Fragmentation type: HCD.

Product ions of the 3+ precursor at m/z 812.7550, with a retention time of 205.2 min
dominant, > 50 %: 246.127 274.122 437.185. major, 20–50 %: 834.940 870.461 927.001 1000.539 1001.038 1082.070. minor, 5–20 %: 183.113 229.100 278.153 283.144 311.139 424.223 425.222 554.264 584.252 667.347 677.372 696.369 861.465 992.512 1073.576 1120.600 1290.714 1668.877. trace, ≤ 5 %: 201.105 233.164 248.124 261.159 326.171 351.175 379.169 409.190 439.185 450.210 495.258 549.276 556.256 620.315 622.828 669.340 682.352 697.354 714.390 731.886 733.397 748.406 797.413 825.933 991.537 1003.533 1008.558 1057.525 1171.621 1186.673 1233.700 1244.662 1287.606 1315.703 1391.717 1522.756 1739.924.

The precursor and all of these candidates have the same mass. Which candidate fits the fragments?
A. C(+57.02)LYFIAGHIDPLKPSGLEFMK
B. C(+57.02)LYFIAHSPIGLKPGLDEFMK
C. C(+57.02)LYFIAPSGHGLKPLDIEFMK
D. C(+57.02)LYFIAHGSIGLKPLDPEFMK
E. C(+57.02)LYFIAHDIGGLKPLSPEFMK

Choose C, C(+57.02)LYFIAPSGHGLKPLDIEFMK. b and y ion matches: 15 for A, 13 for B, 19 for C, 13 for D and 13 for E.

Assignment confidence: 99%
Interpreted peaks:
233.164 → int FI-28
246.127 → a(2)
261.159 → int FI
274.122 → b(2)
278.153 → y(2)
283.144 → int YF-28
311.139 → int YF
326.171 → int PLD
409.190 → a(3)
424.223 → int LYF
425.222 → y(3)
437.185 → b(3)
495.258 → int YFIA
549.276 → int PSGHGL
554.264 → y(4)
556.256 → a(4)
584.252 → b(4)
667.347 → y(5)
714.390 → y(12)^2
825.933 → y(15)-18^2
834.940 → y(15)^2
870.461 → y(16)^2
927.001 → y(17)^2
991.537 → y(18)-18^2
992.512 → y(8)
1000.539 → y(18)^2
1001.038 → y(18)^2+i
1082.070 → y(19)^2
1120.600 → y(9)
1233.700 → y(10)
1290.714 → y(11)
1668.877 → y(15)
1739.924 → y(16)